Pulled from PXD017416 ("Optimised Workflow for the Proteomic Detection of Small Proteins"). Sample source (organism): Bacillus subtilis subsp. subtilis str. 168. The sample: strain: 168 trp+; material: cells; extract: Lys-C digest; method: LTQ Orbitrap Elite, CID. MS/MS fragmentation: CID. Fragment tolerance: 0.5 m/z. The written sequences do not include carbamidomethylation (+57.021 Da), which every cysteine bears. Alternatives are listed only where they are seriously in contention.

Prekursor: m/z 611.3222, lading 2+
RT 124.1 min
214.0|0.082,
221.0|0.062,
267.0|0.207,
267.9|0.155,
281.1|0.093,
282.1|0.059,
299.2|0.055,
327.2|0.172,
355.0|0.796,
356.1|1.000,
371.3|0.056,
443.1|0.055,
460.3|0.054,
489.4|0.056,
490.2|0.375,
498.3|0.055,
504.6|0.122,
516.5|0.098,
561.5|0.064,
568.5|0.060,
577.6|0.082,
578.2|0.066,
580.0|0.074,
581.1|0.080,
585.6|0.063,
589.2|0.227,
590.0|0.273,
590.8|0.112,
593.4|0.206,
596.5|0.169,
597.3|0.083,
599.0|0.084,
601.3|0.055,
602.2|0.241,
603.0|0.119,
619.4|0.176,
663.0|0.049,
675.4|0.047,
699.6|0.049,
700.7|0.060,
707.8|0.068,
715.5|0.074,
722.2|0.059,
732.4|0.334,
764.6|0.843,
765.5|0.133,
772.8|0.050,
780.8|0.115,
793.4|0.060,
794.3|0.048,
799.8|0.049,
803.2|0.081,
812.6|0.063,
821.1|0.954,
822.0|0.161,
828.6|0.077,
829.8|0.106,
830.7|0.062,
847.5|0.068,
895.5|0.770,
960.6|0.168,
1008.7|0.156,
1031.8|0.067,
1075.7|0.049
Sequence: (carb)-GIIYIDEIDK
Probability correct: 85%
Modifications: carbamylation on the N-terminus
Molecular formula: C55H88N12O19
Calculated monoisotopic mass: 1220.6289 Da
Mass error: +0.8 ppm
Explained intensity: 24%
Bond coverage: 8 of 9
Neutral mass: 1220.630 Da
Order taken from the database: D6-E7
Ions assigned:
214.0|0.082 = b2,
221.0|0.062 = none,
267.0|0.207 = none,
267.9|0.155 = none,
281.1|0.093 = none,
282.1|0.059 = none,
299.2|0.055 = a3,
327.2|0.172 = b3,
355.0|0.796 = none,
356.1|1.000 = none,
371.3|0.056 = none,
443.1|0.055 = none,
460.3|0.054 = none,
489.4|0.056 = none,
490.2|0.375 = b4,
498.3|0.055 = none,
504.6|0.122 = none,
516.5|0.098 = none,
561.5|0.064 = y9²⁺,
568.5|0.060 = none,
577.6|0.082 = none,
578.2|0.066 = none,
580.0|0.074 = none,
581.1|0.080 = none,
585.6|0.063 = none,
589.2|0.227 = none,
590.0|0.273 = none,
590.8|0.112 = none,
593.4|0.206 = none,
596.5|0.169 = none,
597.3|0.083 = none,
599.0|0.084 = none,
601.3|0.055 = y5-H2O,
602.2|0.241 = none,
603.0|0.119 = none,
619.4|0.176 = y5,
663.0|0.049 = none,
675.4|0.047 = none,
699.6|0.049 = none,
700.7|0.060 = none,
707.8|0.068 = none,
715.5|0.074 = y6-NH3,
722.2|0.059 = none,
732.4|0.334 = y6,
764.6|0.843 = none,
765.5|0.133 = none,
772.8|0.050 = none,
780.8|0.115 = none,
793.4|0.060 = none,
794.3|0.048 = none,
799.8|0.049 = none,
803.2|0.081 = none,
812.6|0.063 = none,
821.1|0.954 = none,
822.0|0.161 = none,
828.6|0.077 = none,
829.8|0.106 = none,
830.7|0.062 = none,
847.5|0.068 = b7,
895.5|0.770 = y7,
960.6|0.168 = b8,
1008.7|0.156 = y8,
1031.8|0.067 = none,
1075.7|0.049 = b9